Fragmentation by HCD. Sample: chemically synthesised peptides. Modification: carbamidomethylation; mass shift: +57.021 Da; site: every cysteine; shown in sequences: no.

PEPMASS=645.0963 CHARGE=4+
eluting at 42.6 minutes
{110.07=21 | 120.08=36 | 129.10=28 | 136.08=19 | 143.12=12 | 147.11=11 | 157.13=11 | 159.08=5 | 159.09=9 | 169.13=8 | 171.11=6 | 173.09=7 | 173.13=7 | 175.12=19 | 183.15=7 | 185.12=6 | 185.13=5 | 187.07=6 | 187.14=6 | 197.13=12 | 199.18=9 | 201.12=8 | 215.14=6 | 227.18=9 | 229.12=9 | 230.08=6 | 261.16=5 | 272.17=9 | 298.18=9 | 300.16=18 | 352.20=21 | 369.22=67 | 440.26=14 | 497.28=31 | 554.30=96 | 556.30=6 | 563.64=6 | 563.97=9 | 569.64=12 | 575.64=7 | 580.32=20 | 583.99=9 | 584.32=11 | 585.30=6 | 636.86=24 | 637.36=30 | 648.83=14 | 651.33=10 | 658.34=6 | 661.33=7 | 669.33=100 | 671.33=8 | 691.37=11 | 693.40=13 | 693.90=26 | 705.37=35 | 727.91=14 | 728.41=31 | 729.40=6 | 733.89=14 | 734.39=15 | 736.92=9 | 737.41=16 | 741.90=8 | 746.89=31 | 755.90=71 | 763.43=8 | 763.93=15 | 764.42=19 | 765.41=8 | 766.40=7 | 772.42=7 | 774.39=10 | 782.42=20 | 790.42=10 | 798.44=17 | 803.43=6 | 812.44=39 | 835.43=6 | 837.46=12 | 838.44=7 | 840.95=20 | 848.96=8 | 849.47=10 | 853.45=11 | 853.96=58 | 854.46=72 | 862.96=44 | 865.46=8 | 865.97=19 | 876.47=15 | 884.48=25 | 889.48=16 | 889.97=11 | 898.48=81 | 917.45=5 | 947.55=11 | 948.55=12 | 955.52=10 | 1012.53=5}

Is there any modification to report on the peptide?
Negative.

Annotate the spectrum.
a2+ = 157.13; internal TA = 173.09; internal LS-CO = 173.13; y1+ = 175.12; y3++ = 185.12; b2+ = 185.13; internal LT-CO = 187.14; internal LT-H2O = 197.13; internal LS = 201.12; internal LT = 215.14; internal LD = 229.12; internal DGG = 230.08; y2+ = 272.17; b3+ = 300.16; y3-NH3+ = 352.20; y3+ = 369.22; y4+ = 440.26; y5+ = 497.28; y6+ = 554.30; b15+++ = 575.64; b5+ = 585.30; b11++ = 648.83; y7-H2O+ = 651.33; y7+ = 669.33; b12++ = 705.37; b13-H2O++ = 746.89; b13++ = 755.90; y8+ = 782.42; b14-H2O++ = 803.43; b14++ = 812.44; y9+ = 853.45; b15-H2O++ = 853.96; b15-H2O++ isotope = 854.46; b15++ = 862.96; b16-H2O++ = 889.48; b16-NH3++ = 889.97; b16++ = 898.48; b18++ = 1012.53

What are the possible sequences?
ALDREERPELSLTLTALDGGAPPR [almost certain]

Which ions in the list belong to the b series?
b2, b3, b5, b11, b12, b13, b14, b15, b16 and b18.

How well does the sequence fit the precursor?
theoretical_mz=645.0962; error=+0.1 ppm.